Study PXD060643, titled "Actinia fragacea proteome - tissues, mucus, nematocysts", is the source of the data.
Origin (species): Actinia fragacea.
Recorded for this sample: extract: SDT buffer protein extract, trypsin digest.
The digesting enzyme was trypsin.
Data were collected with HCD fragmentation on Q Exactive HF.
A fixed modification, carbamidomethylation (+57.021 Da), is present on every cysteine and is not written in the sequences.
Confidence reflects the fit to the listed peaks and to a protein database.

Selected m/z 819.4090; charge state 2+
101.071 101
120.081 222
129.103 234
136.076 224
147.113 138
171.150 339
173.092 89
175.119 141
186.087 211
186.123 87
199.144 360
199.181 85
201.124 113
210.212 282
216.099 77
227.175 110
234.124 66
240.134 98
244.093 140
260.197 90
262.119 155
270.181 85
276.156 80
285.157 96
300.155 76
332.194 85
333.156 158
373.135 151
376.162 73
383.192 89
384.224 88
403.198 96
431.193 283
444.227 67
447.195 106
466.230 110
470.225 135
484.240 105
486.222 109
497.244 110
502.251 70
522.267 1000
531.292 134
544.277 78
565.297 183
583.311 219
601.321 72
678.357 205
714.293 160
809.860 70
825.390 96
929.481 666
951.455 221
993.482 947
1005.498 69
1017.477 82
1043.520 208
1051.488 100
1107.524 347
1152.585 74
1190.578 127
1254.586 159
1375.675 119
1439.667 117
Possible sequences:
1. VVANFNPAM[+15.9949]GVPSYR (almost certain)
Mods: oxidation on M9
Precursor mass error: +0.2 ppm
Matched intensity: 59%
Bonds covered: 10 of 14
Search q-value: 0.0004
Source protein: Uncharacterized protein LOC116305672 (LOC116305672, A0A6P8IWP5)
Location: 496-510
Observed mass: 1636.803 Da
Assigned peaks:
522.267,y4
993.482,y9
929.481,y9-CH4SO
199.144,b2
1107.524,y10
171.150,a2
136.076,imm. Y
120.081,imm. F
186.087,internal AN
1043.520,y10-CH4SO
678.357,y6
1254.586,y11
333.156,internal ANF
262.119,internal NF
175.119,y1
531.292,b5
1375.675,y13-CH4SO
1439.667,y13
497.244,y9 2+
447.195,internal ANFN
825.390,y7
285.157,internal VAN
384.224,b4
270.181,b3
1017.477,b10
376.162,internal NFN
234.124,internal NF-CO